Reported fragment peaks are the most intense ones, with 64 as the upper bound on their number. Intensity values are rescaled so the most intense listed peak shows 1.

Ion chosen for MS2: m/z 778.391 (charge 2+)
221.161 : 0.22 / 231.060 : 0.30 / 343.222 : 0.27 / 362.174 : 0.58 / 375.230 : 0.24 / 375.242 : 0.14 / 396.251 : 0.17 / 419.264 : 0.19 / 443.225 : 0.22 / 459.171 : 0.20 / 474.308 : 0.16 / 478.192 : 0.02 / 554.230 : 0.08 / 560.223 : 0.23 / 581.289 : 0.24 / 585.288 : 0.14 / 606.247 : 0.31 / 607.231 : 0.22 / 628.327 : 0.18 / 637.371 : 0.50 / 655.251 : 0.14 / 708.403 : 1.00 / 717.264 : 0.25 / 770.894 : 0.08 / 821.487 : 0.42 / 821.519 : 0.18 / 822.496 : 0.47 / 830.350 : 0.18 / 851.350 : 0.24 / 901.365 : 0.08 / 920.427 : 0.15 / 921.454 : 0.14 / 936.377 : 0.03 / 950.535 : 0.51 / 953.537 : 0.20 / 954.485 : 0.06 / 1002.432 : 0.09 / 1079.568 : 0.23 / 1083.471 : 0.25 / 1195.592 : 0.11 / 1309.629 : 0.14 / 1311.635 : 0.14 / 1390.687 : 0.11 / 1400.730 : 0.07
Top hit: FVDDEELAYVVTR
Chance of being right: 99%
PTMs: none
Elemental formula: C70H106N16O24
Theoretical neutral mass: 1554.7566 Da
Intensity explained: 52%
From protein: Ubiquinone biosynthesis protein COQ4 homolog, mitochondrial (CHLRE_03g154850v5, A0A2K3DVY4)
Protein positions: 104-116
Taxon: Chlamydomonas reinhardtii
Neutral mass: 1554.767 Da
Stretches of unproven order: F1-V2, V11-R13
Fragment assignments: int(DD) = 231.060, b3 = 362.174, y3 = 375.230, int(VDDE) = 459.171, y4 = 474.308, b5 = 606.247, y5 = 637.371, y6 = 708.403, b6-H2O = 717.264, y7 = 821.487, b7-H2O = 830.350, y8 = 950.535, y9 = 1079.568, y11 = 1309.629, y12-H2O = 1390.687

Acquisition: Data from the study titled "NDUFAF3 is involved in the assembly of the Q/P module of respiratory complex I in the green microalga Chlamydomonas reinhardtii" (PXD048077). Organism of origin: Chlamydomonas reinhardtii. Sample conditions: material: purified mitochondria; extract: immunoprecipitation eluate. The proteins were cleaved with trypsin. Data acquired on Q Exactive.